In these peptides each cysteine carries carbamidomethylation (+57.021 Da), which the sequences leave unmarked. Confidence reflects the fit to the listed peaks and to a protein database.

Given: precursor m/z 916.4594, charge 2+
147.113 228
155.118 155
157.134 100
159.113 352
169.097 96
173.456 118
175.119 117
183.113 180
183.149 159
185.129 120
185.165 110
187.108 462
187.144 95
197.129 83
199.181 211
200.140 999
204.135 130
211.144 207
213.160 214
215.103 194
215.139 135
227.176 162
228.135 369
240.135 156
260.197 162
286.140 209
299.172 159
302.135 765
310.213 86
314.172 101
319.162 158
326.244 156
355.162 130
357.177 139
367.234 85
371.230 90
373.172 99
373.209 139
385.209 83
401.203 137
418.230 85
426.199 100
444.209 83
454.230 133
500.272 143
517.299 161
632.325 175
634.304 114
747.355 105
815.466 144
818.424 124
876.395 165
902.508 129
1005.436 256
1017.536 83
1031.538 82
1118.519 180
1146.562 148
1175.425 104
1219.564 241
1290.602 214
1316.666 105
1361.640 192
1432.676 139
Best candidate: ALEAMGIDTDGDEIIIR (prob. 0.90)
Formula: C77H130N20O29S; Calculated monoisotopic mass: 1830.9033 Da; Backbone bonds with an ion: 8 of 16; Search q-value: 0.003; From protein: DNA repair protein RecN (recN, D5RDZ1); Neutral mass: 1830.904 Da; Order taken from the database: A1-L2, G6-I7, T9-D10, G11-I16
Peak annotations:
| m/z | ion |
|---|---|
| 157.134 | a2+ |
| 175.119 | y1+ |
| 185.129 | b2+ |
| 314.172 | b3+ |
| 385.209 | b4+ |
| 815.466 | y7+ |
| 1031.538 | y9+ |
| 1146.562 | y10+ |
| 1316.666 | y12+ |
Likely co-fragmented peptide: SVDVAAATLEEDDQELK/2 at m/z 916.94, with y1+ 147.113, b2+ 187.108, y2+ 260.197, b3+ 302.135, b4+ 401.203, y4+ 517.299, y5+ 632.325, y6+ 747.355, y7+ 876.395, y8+ 1005.436, y9+ 1118.519, y10+ 1219.564, y11+ 1290.602, y12+ 1361.640, y13+ 1432.676

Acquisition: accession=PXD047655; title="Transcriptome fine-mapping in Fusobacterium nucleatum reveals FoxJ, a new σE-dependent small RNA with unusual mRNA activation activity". The biological source of the sample is Fusobacterium nucleatum subsp. nucleatum ATCC 23726. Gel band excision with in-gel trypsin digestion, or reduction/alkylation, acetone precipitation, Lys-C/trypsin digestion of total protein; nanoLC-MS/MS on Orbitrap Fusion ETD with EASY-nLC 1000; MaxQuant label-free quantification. The sample was digested using trypsin. The fragmentation method was HCD, and the measurements were made on Orbitrap Fusion.